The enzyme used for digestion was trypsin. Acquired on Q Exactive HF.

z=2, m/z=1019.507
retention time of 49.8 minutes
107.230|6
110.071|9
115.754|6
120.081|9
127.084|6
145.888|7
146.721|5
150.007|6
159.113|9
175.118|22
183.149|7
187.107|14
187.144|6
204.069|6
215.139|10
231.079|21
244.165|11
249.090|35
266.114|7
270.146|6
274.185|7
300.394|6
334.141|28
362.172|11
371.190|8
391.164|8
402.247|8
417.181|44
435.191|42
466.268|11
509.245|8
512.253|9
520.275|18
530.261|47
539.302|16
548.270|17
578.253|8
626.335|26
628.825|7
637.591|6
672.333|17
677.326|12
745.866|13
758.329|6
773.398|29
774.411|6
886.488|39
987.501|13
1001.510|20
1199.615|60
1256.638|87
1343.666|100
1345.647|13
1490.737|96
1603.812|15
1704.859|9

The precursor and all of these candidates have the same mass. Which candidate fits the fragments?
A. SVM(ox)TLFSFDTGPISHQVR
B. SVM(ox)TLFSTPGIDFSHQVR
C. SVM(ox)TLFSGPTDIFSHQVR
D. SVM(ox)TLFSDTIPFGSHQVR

Answer: C, SVM(ox)TLFSGPTDIFSHQVR. b and y ions with a match: 17 for A, 19 for B, 21 for C and 17 for D.

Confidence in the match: almost certain, 99%
Assigned peaks:
| m/z | ion |
|---|---|
| 175.118 | y1 +R |
| 274.185 | y2 +V |
| 402.247 | y3 +Q |
| 539.302 | y4 +H |
| 626.335 | y5 +S |
| 773.398 | y6 +F |
| 886.488 | y7 +I |
| 1001.510 | y8 +D |
| 1199.615 | y10 +PT |
| 1256.638 | y11 +G |
| 628.825 | y11^2 |
| 1343.666 | y12 +S |
| 672.333 | y12^2 |
| 1490.737 | y13 +F |
| 745.866 | y13^2 |
| 1603.812 | y14 +L |
| 1704.859 | y15 +T |
| 187.107 | b2 +SV |
| 334.141 | b3 +M(ox) |
| 435.191 | b4 +T |
| 548.270 | b5 +L |
| 270.146 | b3-CH4SO |
| 371.190 | b4-CH4SO |
| 417.181 | b4-H2O |
| 530.261 | b5-H2O |
| 677.326 | b6-H2O |
| 159.113 | a2 |
| 520.275 | a5 |
| 987.501 | parent-CH4SO^2 |
| 187.144 | int(TL-CO) |
| 215.139 | int(TL) |
| 231.079 | int(M(ox)T-H2O) |
| 249.090 | int(M(ox)T) |
| 362.172 | int(M(ox)TL) |
| 110.071 | imm(H) |
| 120.081 | imm(F) |